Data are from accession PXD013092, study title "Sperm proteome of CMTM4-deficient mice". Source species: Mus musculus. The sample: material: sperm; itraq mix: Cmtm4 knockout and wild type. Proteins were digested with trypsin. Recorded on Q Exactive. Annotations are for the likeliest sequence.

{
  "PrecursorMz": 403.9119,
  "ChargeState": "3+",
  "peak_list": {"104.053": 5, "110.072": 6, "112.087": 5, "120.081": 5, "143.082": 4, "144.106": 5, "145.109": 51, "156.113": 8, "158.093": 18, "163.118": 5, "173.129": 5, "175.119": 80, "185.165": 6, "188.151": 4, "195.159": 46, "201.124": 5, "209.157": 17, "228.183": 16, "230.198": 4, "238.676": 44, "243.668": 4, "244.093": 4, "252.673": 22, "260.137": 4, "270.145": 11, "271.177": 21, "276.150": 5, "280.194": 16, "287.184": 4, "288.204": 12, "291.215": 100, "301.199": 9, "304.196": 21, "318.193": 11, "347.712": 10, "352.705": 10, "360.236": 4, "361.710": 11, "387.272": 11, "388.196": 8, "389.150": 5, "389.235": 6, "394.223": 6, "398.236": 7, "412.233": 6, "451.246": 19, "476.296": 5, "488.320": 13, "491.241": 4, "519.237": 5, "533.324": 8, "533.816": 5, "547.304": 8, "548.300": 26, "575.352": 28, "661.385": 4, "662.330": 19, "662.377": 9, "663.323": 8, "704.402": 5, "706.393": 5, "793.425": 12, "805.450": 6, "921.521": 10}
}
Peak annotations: 175.12: y1, 145.11: cleaved tag, 575.35: y5, 252.67: b2++, 271.18: y2-NH3, 158.09: y1-NH3, 209.16: b1++, 488.32: y4, 793.43: y7, 288.20: y2, 387.27: y3, 361.71: b4++, 318.19: b3++, 352.71: b4-H2O++, 398.24: precursor-NH3+++, 412.23: b5++, 805.45: b5-H2O, 706.39: y6, 112.09: immonium R-NH3, 704.40: b4-H2O, 104.05: immonium M, 243.67: b2-H2O++
Best hit: (itraq4)-K(itraq4)SMSTVIR (prob. 0.99)
Modified residues: an iTRAQ 4-plex tag on the N-terminus and an iTRAQ 4-plex tag on K1 | Molecular formula: C46[13C]6H96N14[15N]2O14S | Error: -1.3 ppm | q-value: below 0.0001 | Measured neutral mass: 1208.714 Da | Order not shown by the fragments: none